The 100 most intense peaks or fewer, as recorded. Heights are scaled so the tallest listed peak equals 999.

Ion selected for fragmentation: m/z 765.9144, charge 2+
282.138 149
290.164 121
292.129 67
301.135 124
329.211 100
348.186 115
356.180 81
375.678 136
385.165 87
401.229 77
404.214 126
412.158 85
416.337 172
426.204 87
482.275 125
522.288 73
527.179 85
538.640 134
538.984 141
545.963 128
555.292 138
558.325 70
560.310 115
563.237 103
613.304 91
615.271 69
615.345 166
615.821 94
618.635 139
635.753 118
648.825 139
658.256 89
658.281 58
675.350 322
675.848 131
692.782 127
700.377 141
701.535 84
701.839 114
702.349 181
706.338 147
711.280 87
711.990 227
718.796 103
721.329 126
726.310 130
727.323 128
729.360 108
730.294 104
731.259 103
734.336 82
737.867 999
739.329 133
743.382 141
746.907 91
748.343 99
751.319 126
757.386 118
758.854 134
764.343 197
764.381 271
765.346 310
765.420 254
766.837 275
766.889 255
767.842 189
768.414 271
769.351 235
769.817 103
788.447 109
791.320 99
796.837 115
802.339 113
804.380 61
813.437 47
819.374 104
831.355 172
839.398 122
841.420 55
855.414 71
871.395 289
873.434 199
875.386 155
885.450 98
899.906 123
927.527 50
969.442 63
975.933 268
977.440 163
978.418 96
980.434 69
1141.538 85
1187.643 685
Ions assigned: y3 (348.19); y5 (558.33); y6 (615.35); y9 (927.53); y11 (1187.64)
Rank 1: NTKPYLAQGPISNK
Match probability: 90%
Also possible: none close
Modifications: none
Precursor mass error: -3.9 ppm
Backbone bonds with an ion: 5 of 13
Observed mass: 1529.814 Da

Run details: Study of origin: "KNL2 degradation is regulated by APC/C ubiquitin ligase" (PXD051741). Organism: Arabidopsis thaliana. Sample details: extract: IgG bead affinity purification, in-gel tryptic digest. Cleavage enzyme: trypsin. Measurements were performed with maXis as the instrument.